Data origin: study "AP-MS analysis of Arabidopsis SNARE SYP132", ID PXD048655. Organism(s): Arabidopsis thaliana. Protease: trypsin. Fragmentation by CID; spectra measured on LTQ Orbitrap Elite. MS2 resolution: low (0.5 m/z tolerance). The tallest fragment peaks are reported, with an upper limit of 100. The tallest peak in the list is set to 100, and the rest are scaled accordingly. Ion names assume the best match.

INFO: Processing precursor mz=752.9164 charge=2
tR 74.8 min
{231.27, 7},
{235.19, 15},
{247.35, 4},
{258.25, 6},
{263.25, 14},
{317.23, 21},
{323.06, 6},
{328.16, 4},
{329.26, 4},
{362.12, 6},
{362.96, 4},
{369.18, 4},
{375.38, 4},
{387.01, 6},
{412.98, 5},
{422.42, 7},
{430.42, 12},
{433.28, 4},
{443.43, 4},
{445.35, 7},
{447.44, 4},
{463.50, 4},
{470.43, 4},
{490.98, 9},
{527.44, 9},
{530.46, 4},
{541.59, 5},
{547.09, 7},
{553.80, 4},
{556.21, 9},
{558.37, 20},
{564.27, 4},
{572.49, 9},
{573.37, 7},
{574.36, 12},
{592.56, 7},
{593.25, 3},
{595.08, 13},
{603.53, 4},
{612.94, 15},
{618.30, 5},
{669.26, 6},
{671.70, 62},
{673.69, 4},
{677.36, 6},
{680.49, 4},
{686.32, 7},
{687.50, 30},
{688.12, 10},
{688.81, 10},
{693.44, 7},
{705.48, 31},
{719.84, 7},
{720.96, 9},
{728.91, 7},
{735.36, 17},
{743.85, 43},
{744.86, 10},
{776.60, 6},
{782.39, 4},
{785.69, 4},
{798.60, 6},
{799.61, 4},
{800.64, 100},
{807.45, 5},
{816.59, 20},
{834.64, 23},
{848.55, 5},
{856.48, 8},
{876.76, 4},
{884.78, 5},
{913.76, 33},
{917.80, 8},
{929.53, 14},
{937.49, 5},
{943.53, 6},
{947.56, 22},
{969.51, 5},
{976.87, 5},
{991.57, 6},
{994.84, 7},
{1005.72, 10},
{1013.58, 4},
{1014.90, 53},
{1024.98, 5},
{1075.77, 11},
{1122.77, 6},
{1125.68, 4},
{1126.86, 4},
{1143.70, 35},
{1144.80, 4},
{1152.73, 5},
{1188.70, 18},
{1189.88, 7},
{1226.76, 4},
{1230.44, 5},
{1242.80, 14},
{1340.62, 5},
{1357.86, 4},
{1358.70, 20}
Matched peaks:
317.23  y3
430.42  y4
558.37  y5
671.70  y6
800.64  y7
913.76  y8
1014.90  y9
1143.70  y10
572.49  y10^2
1242.80  y11
263.25  b2
592.56  b5
705.48  b6
834.64  b7
947.56  b8
1075.77  b9
1188.70  b10
1358.70  b12
1125.68  y10-H2O
612.94  y11-H2O^2
574.36  b5-H2O
687.50  b6-H2O
816.59  b7-H2O
929.53  b8-H2O
235.19  a2
743.85  prec-H2O^2
1144.80  y10 13C
1189.88  b10 13C
Hits: {"N(deam)FVETIELQIGLK": "confident"}
Mods: deamidation on N1
Elemental formula: C69H113N15O22
Precursor mass error: -0.1 ppm
Bond coverage: 10 of 12
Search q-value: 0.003
Species: Arabidopsis thaliana
Residues whose order the peaks leave open: N1-F2, G11-L12